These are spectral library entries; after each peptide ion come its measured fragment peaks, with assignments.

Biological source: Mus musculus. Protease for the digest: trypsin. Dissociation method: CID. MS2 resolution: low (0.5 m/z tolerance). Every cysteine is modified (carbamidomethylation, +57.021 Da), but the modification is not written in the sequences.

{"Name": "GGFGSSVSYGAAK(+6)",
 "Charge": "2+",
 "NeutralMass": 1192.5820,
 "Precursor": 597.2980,
 "mass": [588.4, 788.5, 701.4, 932.5, 515.3, 574.3, 579.5, 875.4, 540.5, 352.3, 602.3, 556.2, 388.2, 789.4, 933.4, 475.2, 406.2, 661.2, 702.5, 319.1, 876.5, 291.2, 224.2, 557.2, 575.3, 360.2, 295.3, 679.3, 798.4, 970.4, 531.4, 493.2, 539.3, 458.1, 262.2, 554.6, 603.3, 952.5, 361.1, 839.4, 457.3, 516.2, 643.2, 564.3, 914.5, 378.2, 571.0, 806.4, 824.3, 1023.5, 542.3, 274.2, 1041.5, 389.3, 971.4, 840.5, 1042.5, 565.4, 899.4, 217.1, 842.3, 476.2, 881.3, 644.2],
 "rel_int": [1.000, 0.965, 0.741, 0.631, 0.559, 0.517, 0.477, 0.475, 0.432, 0.377, 0.315, 0.307, 0.295, 0.271, 0.256, 0.253, 0.251, 0.180, 0.179, 0.175, 0.170, 0.170, 0.169, 0.166, 0.164, 0.162, 0.162, 0.147, 0.147, 0.140, 0.138, 0.124, 0.116, 0.112, 0.109, 0.108, 0.101, 0.098, 0.093, 0.091, 0.091, 0.087, 0.085, 0.074, 0.073, 0.071, 0.070, 0.069, 0.069, 0.069, 0.068, 0.068, 0.067, 0.065, 0.063, 0.063, 0.062, 0.061, 0.061, 0.060, 0.057, 0.056, 0.056, 0.054],
 "label": ["prec-H2O++", "y8", "y7", "y10", "y5", "b7-H2O", "", "y9", "y11++", "y4", "y6", "", "b5-H2O", "y8 isotope", "y10 isotope", "b6-H2O", "b5", "b8-H2O", "y7 isotope", "b4", "y9 isotope", "a4", "y2", "", "b7-H2O isotope", "", "y3", "b8", "", "b11", "y11-H2O++", "b6", "", "", "b3", "", "y6 isotope", "b11-H2O", "", "", "", "y5 isotope", "", "a7", "y10-H2O", "a5", "", "", "b9-H2O", "b12-H2O", "", "", "b12", "b5-H2O isotope", "b11 isotope", "", "", "", "b10", "", "b9", "", "b10-H2O", ""]}
Conf.: almost certain

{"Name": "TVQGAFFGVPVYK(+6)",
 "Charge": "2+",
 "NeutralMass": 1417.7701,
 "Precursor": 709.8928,
 "mass": [512.3, 1299.0, 610.0, 907.5, 1380.1, 1080.7, 668.4, 815.4, 1378.0, 962.6, 1349.6, 1347.2, 1261.2, 678.3, 889.5, 1381.3, 1078.6, 1066.5, 1288.5, 1341.4, 1259.4, 1140.4, 681.9, 1139.5, 1067.2, 960.7, 1348.0, 790.5, 601.3, 1136.9, 1342.5, 1187.6, 996.3, 963.5, 908.4, 1130.7, 1344.4, 1382.5, 1090.7, 890.5, 1298.2, 1190.7, 1129.8, 513.4, 1137.8, 1015.7, 1357.8, 1016.9, 611.4, 683.3, 1079.4, 859.6, 1309.0, 1069.2, 1286.8, 1103.7, 869.5, 1350.5, 860.7, 1329.0, 692.3, 1138.7, 1039.2, 1244.8],
 "rel_int": [1.000, 0.671, 0.491, 0.425, 0.310, 0.286, 0.270, 0.269, 0.269, 0.265, 0.260, 0.258, 0.247, 0.247, 0.217, 0.208, 0.200, 0.198, 0.196, 0.190, 0.183, 0.180, 0.175, 0.174, 0.173, 0.158, 0.155, 0.152, 0.150, 0.149, 0.149, 0.149, 0.145, 0.144, 0.143, 0.140, 0.140, 0.139, 0.138, 0.135, 0.135, 0.134, 0.134, 0.132, 0.131, 0.131, 0.129, 0.128, 0.128, 0.127, 0.125, 0.124, 0.122, 0.120, 0.119, 0.119, 0.119, 0.116, 0.114, 0.114, 0.113, 0.112, 0.112, 0.111],
 "label": ["y4", "", "y11++", "b9", "", "", "y6", "y7", "", "y8", "", "", "", "", "b9-H2O", "", "", "", "", "", "", "", "", "", "", "", "", "", "", "", "", "", "", "y8 isotope", "b9 isotope", "", "", "", "y10", "", "", "", "", "y4 isotope", "", "", "", "", "y5", "", "", "", "", "", "", "b11", "", "", "", "", "", "", "", ""]}
Conf.: almost certain

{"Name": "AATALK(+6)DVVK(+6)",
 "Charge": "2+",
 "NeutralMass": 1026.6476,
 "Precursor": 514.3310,
 "mass": [462.3, 505.4, 443.3, 329.2, 351.3, 713.6, 677.4, 875.5, 600.5, 607.7, 496.4, 428.2, 576.7, 434.4, 876.5, 616.8, 823.4, 543.5, 814.5, 479.0, 784.6, 466.2, 405.5, 558.6, 492.9, 608.4, 567.2, 815.3, 444.0, 885.6, 412.3, 495.2, 385.2, 297.1, 556.3, 659.7, 617.6, 776.5, 499.4, 494.4, 497.3, 506.3, 644.3, 272.2, 714.4, 656.6, 410.3, 153.2, 442.1, 393.0, 678.3, 400.2, 660.4, 483.5, 874.4, 201.1, 491.9, 375.0, 858.7, 487.7, 252.2, 610.1, 507.9, 437.1],
 "rel_int": [1.000, 0.760, 0.450, 0.374, 0.333, 0.290, 0.261, 0.257, 0.240, 0.230, 0.226, 0.199, 0.198, 0.173, 0.172, 0.166, 0.159, 0.158, 0.150, 0.147, 0.137, 0.134, 0.126, 0.125, 0.124, 0.121, 0.115, 0.114, 0.112, 0.112, 0.111, 0.109, 0.109, 0.108, 0.099, 0.091, 0.090, 0.090, 0.090, 0.089, 0.082, 0.081, 0.081, 0.079, 0.078, 0.077, 0.075, 0.070, 0.070, 0.069, 0.069, 0.069, 0.064, 0.062, 0.061, 0.060, 0.060, 0.060, 0.060, 0.059, 0.059, 0.059, 0.059, 0.058],
 "label": ["", "prec-H2O++", "y8++", "", "y3", "y6", "b7", "b9", "y5", "", "", "b5", "", "", "b9 isotope", "", "", "", "", "y9++", "y7", "y4", "", "", "", "", "", "", "", "y8", "", "", "", "b4-H2O", "", "", "", "b8", "", "", "", "", "", "", "y6 isotope", "", "b5-H2O", "y1", "", "y7++", "b7 isotope", "a5", "b7-NH3", "", "", "", "", "", "", "", "y2", "", "", ""]}
Conf.: almost certain